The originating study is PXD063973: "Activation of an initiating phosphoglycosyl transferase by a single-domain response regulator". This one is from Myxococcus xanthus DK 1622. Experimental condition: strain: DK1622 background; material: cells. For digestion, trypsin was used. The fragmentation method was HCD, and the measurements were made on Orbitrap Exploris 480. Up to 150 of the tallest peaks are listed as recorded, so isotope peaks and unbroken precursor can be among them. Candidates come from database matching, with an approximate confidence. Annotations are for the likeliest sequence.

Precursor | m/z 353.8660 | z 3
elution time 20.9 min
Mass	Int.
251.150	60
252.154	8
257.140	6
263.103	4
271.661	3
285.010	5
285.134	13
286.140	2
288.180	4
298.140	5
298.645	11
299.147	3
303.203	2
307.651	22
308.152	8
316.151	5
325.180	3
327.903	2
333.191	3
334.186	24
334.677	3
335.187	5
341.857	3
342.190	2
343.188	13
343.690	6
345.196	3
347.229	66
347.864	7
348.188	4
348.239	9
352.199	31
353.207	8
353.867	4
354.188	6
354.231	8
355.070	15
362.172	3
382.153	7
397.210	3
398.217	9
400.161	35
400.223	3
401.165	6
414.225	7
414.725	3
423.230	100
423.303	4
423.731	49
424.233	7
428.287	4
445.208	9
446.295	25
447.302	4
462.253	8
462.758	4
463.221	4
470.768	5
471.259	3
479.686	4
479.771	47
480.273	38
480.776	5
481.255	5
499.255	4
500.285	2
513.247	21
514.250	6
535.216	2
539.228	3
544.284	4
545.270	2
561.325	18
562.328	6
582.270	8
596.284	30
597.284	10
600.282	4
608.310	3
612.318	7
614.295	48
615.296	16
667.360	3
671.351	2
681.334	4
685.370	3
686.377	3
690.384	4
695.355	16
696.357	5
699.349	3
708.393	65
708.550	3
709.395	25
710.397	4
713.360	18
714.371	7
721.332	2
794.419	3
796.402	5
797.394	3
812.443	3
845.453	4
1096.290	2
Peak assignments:
- LH internal, 251.15
- LH internal isotope, 252.15
- HF-CO internal, 257.14
- FD internal, 263.10
- HF internal, 285.13
- HF internal isotope, 286.14
- DVT-H2O internal, 298.14
- b5-H2O²⁺, 298.65
- b5-H2O²⁺ isotope, 299.15
- b5²⁺, 307.65
- b5²⁺ isotope, 308.15
- DVT internal, 316.15
- b3-H2O, 334.19
- b3-H2O isotope, 335.19
- y3, 347.23
- p-H2O³⁺, 347.86
- p-NH3³⁺, 348.19
- b3, 352.20
- p³⁺, 353.87
- FDV internal, 362.17
- LHF internal, 398.22
- HFD internal, 400.16
- HFD internal isotope, 401.17
- y7-H2O²⁺, 414.23
- y7-H2O²⁺ isotope, 414.73
- y7²⁺, 423.23
- y7²⁺ isotope, 423.73
- y7²⁺ 2nd isotope, 424.23
- y4-H2O, 428.29
- y4, 446.30
- y4 isotope, 447.30
- FDVT internal, 463.22
- y8-H2O²⁺, 470.77
- y8-NH3²⁺, 471.26
- y8²⁺, 479.77
- y8²⁺ isotope, 480.27
- y8²⁺ 2nd isotope, 480.78
- b4-H2O, 481.26
- LHFD internal, 513.25
- LHFD internal isotope, 514.25
- y5, 561.33
- y5 isotope, 562.33
- b5-H2O, 596.28
- b5-H2O isotope, 597.28
- b5, 614.30
- b5 isotope, 615.30
- a6, 685.37
- y6-H2O, 690.38
- b6-H2O, 695.36
- b6-H2O isotope, 696.36
- y6, 708.39
- y6 isotope, 709.40
- y6 2nd isotope, 710.40
- b6, 713.36
- b7-H2O, 796.40
- y7, 845.45
Proposed peptide: TLHFDVTVK (99%)
Elemental formula: C49H78N12O14
Precursor error: +0.1 ppm
Bond coverage: 6 of 8
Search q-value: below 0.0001
Protein match: Peptidyl-prolyl cis-trans isomerase (slyD, Q1D9P9)
Observed mass: 1058.576 Da